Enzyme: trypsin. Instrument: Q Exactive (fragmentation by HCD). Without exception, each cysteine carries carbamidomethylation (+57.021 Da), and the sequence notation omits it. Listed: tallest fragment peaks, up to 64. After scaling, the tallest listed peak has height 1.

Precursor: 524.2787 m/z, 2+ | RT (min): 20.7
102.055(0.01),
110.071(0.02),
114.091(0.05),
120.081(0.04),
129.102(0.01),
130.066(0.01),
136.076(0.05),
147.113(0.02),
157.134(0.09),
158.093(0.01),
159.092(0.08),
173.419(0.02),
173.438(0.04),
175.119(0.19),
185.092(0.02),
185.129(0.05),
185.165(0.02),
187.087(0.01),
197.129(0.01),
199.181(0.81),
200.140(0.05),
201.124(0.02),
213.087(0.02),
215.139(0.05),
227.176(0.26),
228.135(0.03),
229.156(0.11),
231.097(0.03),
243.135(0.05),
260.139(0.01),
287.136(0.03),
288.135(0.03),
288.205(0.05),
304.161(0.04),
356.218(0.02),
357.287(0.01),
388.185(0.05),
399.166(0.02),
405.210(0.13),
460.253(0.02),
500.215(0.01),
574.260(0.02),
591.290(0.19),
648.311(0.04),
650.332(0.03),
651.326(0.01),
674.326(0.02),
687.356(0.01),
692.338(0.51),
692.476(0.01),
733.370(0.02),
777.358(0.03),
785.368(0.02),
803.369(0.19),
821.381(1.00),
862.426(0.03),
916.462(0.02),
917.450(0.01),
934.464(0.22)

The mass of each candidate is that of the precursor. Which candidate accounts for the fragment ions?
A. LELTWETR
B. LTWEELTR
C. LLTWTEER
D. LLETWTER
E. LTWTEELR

D, which is LLETWTER. Totals of matched b and y ions: 7 for A, 3 for B, 5 for C, 9 for D and 4 for E.

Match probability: 0.99
Ion assignments: 102.06 [E immonium]; 158.09 [y1-NH3]; 159.09 [W immonium]; 175.12 [y1]; 199.18 [a2]; 213.09 [ET-H2O internal]; 215.14 [LE-CO internal]; 227.18 [b2]; 231.10 [ET internal]; 243.14 [LE internal]; 260.14 [TW-CO internal]; 287.14 [y2-NH3]; 288.14 [TW internal]; 304.16 [y2]; 356.22 [b3]; 388.19 [y3-NH3]; 405.21 [y3]; 574.26 [y4-NH3]; 591.29 [y4]; 674.33 [y5-H2O]; 692.34 [y5]; 803.37 [y6-H2O]; 821.38 [y6]; 916.46 [y7-H2O]; 934.46 [y7]